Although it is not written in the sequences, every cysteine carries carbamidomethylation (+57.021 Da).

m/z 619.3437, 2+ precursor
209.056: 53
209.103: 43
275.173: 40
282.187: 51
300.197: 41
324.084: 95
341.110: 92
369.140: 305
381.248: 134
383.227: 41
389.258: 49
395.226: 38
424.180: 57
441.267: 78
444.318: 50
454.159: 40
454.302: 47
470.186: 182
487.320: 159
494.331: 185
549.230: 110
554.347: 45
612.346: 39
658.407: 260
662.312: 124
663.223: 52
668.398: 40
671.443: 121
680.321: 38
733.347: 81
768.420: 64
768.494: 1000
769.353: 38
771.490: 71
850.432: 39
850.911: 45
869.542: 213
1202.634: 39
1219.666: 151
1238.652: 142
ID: (pyro)-QEQTPLAVIAGK
Probability: 0.99
Chemical formula: C55H92N14O18 | Theoretical neutral mass: 1236.6714 Da | Matched intensity: 62% | Cleavages seen: 7 of 11 | Protein match: Aconitate hydratase A (acnA, P25516) | Measured neutral mass: 1236.673 Da
Fragment matches: [(275.173, "y3 +AGK"), (487.320, "y5 +VI"), (671.443, "y7 +LA"), (768.494, "y8 +P"), (869.542, "y9 +T"), (369.140, "b3 +(pyro)-QEQ"), (470.186, "b4 +T"), (680.321, "b6 +PL"), (850.432, "b8 +AV"), (549.230, "b5-18"), (662.312, "b6-18"), (733.347, "b7-18"), (381.248, "internal PLAV"), (383.227, "internal TPLA"), (494.331, "internal PLAVI")]

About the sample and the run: Taxon: Escherichia coli. Tryptic digest of E. coli proteins, SCX StageTip fractionation, LC-MS/MS on timsTOF Pro with trapped ion mobility. Protease used: trypsin. Which instrument? timsTOF Pro.